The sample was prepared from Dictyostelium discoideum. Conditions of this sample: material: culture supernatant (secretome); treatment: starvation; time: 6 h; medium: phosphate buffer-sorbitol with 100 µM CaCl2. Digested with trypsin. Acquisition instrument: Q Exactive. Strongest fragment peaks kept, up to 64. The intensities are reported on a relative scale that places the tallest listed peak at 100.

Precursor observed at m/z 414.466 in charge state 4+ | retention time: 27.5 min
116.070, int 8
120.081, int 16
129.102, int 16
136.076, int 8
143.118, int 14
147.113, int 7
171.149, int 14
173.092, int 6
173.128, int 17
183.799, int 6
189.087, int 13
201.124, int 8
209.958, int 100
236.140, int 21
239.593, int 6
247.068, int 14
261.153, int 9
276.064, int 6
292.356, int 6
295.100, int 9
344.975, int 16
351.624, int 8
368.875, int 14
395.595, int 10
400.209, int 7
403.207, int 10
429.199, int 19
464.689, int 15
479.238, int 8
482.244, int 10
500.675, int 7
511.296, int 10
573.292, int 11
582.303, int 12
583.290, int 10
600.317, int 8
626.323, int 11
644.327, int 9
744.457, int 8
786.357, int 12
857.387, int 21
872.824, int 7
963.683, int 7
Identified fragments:
147.113 → y(1) +K
261.153 → y(2) +N
511.296 → y(4) +LH
626.323 → y(5) +D
786.357 → y(6) +C[Carbamidomethyl]
857.387 → y(7) +A
429.199 → y(7)^2
600.317 → b(5)
129.102 → y(1)-H2O
482.244 → b(4)-NH3
582.303 → b(5)-H2O
583.290 → b(5)-NH3
Likeliest peptide: KC[Carbamidomethyl]PITVVAC[Carbamidomethyl]DLHNK (very high)
Modifications: carbamidomethylation on C2 and carbamidomethylation on C9
Bonds covered: 7 of 13
From protein: Cathepsin D (ctsD, O76856)
Residues: 93-106
Taxon: Dictyostelium discoideum
Precursor neutral mass: 1653.835 Da